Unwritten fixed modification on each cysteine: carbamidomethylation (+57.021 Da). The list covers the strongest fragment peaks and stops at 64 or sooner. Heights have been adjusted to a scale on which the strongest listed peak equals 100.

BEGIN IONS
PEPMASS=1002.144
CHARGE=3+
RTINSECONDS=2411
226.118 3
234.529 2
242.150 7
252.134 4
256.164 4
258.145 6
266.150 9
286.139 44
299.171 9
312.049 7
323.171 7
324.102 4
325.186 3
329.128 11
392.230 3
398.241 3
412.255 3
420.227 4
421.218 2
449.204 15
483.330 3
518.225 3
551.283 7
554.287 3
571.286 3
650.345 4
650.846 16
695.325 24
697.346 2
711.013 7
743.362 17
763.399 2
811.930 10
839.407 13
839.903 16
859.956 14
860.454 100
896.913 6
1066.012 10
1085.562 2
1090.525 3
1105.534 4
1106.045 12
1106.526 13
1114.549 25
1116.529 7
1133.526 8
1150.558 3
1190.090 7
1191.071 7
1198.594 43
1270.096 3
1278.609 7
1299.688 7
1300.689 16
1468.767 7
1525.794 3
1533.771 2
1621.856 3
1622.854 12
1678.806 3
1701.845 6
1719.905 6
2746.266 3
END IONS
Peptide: (carb)-EIYCPAPPQIDNGIIQGERDHYGYR, probability 90%
Mods: carbamylation on the N-terminus | Elemental formula: C131H194N38O42S | Explained intensity: 46% | Protein: Complement decay-accelerating factor (CD55, P08174) | Location: 222-246 | Observed mass: 3003.410 Da | Residues whose order the peaks leave open: E1-I2, P5-A6, P8-I10, N12-D20, H21-R25
Peak annotations:
m/z 258.145: a2
m/z 266.150: int. PAP
m/z 286.139: b2
m/z 299.171: int. IQG
m/z 323.171: int. PPQ
m/z 329.128: int. CPA
m/z 398.241: int. NGII
m/z 412.255: int. GIIQ
m/z 449.204: b3
m/z 551.283: int. PPQID
m/z 695.325: y5
m/z 839.407: y14++
m/z 839.903: y14++ 13C
m/z 896.913: y15++
m/z 1066.012: y18++
m/z 1105.534: y19-H2O++
m/z 1106.045: y19-NH3++
m/z 1114.549: y19++
m/z 1190.090: y21-NH3++
m/z 1198.594: y21++
m/z 1270.096: y22-NH3++
m/z 1278.609: y22++

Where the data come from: Taxonomy: Homo sapiens. Sample details: material: lung tissue; clinical group: lung squamous cell carcinoma tumor; method: label-free LC-MS/MS, Q Exactive, basic reversed-phase fractionation; fraction: bRPLC fraction 05. enzyme=trypsin. MS/MS fragmentation: HCD.